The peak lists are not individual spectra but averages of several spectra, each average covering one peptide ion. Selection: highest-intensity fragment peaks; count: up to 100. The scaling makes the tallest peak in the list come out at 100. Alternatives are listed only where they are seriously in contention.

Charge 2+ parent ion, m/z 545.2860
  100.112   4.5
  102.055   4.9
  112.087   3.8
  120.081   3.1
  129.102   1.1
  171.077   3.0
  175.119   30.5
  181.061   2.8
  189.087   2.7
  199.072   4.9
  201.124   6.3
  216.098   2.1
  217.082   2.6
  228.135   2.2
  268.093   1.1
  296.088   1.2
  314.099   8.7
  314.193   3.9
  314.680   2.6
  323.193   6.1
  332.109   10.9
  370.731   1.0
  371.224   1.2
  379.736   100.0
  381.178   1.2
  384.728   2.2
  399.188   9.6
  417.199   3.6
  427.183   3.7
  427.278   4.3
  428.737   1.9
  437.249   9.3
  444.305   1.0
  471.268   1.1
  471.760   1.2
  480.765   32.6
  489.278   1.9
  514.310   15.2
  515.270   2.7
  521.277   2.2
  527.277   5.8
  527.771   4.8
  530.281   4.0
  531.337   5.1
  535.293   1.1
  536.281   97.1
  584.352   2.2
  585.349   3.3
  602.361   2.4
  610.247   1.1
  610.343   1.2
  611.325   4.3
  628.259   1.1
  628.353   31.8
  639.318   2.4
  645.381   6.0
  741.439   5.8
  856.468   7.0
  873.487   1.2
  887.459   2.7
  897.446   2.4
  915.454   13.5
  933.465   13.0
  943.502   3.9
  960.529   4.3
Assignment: ESDINSIRR
Posterior probability: 0.50
Runners-up: ESDINSLRR [0.50]
These differ only by I and L, which have the same mass.
Ions assigned (top candidate): 102.055 -> a1, 112.087 -> imm(R-NH3), 175.119 -> y1, 189.087 -> a2, 199.072 -> b2-H2O, 201.124 -> SI internal, 217.082 -> b2, 228.135 -> IN internal, 314.099 -> b3-H2O, 314.193 -> y2-NH3, 314.680 -> y5-NH3 2+, 323.193 -> y5 2+, 332.109 -> b3, 370.731 -> y6-H2O 2+, 371.224 -> y6-NH3 2+, 379.736 -> y6 2+, 427.183 -> b4-H2O, 427.278 -> y3-NH3, 428.737 -> y7-NH3 2+, 437.249 -> y7 2+, 444.305 -> y3, 471.268 -> NSIR internal, 471.760 -> y8-H2O 2+, 480.765 -> y8 2+, 514.310 -> y4-NH3, 531.337 -> y4, 536.281 -> precursor-H2O 2+, 628.259 -> b6-H2O, 628.353 -> y5-NH3, 645.381 -> y5, 741.439 -> y6-NH3, 856.468 -> y7-NH3, 873.487 -> y7, 887.459 -> a8, 897.446 -> b8-H2O, 915.454 -> b8, 943.502 -> y8-NH3, 960.529 -> y8

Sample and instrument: The biological material was derived from Homo sapiens. Fragmentation mode: HCD.